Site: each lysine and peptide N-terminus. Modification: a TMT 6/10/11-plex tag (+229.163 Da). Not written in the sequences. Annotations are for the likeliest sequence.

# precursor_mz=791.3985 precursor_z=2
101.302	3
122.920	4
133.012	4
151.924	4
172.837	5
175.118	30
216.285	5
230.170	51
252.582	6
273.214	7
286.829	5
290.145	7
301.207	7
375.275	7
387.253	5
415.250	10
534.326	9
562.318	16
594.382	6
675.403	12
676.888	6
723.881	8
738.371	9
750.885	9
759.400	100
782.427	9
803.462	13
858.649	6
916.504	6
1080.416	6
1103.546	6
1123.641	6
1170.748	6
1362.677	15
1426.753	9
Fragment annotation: y1+ +R (175.118) | y2+ +D (290.145) | b1+ +A (301.207) | b2+ +N (415.250) | b3+ +F (562.318) | b4+ +L (675.403) | b5+ +Q (803.462) | y9-CH4SO+ (1103.546) | a1+ (273.214) | a2+ (387.253) | a3+ (534.326) | p-CH4SO++ (759.400) | cleaved tag (230.170)
Candidate peptides:
  ANFLQNM(+15.99)VEDR, almost certain
Mods: oxidation on M7 | Bond coverage: 7 of 10 | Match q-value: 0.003 | Neutral mass: 1580.782 Da | Order taken from the database: N6-E9

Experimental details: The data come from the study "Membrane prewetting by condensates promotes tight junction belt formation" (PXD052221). Biological source: Canis lupus familiaris. Experimental condition: strain: MDCK-II. The peptides result from digestion with trypsin. Instrument used: Orbitrap Fusion Lumos.